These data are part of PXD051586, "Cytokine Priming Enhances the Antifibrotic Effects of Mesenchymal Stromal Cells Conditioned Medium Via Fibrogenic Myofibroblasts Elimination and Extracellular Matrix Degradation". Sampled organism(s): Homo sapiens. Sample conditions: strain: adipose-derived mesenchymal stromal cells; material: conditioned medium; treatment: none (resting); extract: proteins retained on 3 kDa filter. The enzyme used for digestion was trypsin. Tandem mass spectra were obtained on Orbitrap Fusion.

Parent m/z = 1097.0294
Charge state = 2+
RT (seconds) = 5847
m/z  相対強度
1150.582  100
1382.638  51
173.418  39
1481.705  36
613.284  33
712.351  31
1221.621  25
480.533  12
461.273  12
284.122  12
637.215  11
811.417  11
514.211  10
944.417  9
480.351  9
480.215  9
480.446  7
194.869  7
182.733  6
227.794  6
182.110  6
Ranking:
#1 VPADTEVVC[Carboxymethyl]APPTAYIDFAR (highly likely)
Mods: carboxymethylation on C9
Formula: C98H149N23O32S
Mass error: -0.8 ppm
Intensity explained: 70%
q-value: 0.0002
Residues whose order the peaks leave open: V1-E6, P11-R20
Explained peaks: 284.122 [internal PAD], 514.211 [internal PADTE], 613.284 [b6], 712.351 [b7], 811.417 [b8], 1150.582 [y10], 1221.621 [y11], 1382.638 [y12], 1481.705 [y13]